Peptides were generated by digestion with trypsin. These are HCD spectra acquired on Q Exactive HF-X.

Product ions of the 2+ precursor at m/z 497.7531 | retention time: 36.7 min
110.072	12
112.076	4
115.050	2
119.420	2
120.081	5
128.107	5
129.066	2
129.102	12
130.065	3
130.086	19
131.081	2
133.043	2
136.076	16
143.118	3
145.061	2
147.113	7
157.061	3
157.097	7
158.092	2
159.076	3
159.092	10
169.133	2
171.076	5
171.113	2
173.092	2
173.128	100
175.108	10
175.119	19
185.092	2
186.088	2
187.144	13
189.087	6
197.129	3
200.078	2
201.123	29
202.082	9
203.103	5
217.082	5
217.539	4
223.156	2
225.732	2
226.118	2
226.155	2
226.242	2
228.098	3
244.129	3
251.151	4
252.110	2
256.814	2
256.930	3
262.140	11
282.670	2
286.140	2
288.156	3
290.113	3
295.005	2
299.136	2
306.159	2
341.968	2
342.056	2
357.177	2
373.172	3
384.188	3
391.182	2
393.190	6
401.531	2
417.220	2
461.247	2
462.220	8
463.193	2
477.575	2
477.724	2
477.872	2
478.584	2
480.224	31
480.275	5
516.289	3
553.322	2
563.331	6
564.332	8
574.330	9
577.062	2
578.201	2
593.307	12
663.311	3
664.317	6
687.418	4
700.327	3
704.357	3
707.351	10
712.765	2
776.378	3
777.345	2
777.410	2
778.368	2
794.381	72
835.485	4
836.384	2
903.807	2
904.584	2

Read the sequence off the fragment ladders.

Neutral precursor mass: 993.492 Da, from m/z 497.7531 at charge 2+.

Start at 19.018 (water plus a proton) and follow the y series from the C-terminus:
y1 175.119: +156.101 = R
y2 306.159: +131.040 = M
y3 393.190: +87.031 = S
y4 480.224: +87.034 = S
y5 593.307: +113.083 = L/I
y6 707.351: +114.044 = N
y7 794.381: +87.030 = S
From the final y ion to the full peptide (MH+): 200.12 = a gap that fits L/I + S, or T + V (order open)

b ladder, starting at 1.007 for a proton, read from the N-terminus:
b2 201.123: +200.116 = a gap that fits L/I + S, or T + V (order open)
b3 288.156: +87.033 = S

These singly charged ions give only part of the sequence: <gap 200.116>SNLSSMR. Read L as L or I.

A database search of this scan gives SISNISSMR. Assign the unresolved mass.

200.116 Da is SI, whose residues add up to 200.116.
The peptide's calculated mass is 993.491 Da.

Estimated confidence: very high, 99%
Peak identities: y1-NH3 (158.092); a2 (173.128); y1 (175.119); b2 (201.123); internal-SN (202.082); b3 (288.156); y2 (306.159); b4-H2O (384.188); y3 (393.190); y4-NH3 (463.193); y4 (480.224); y5 (593.307); y6 (707.351); y7-H2O (776.378); y7 (794.381)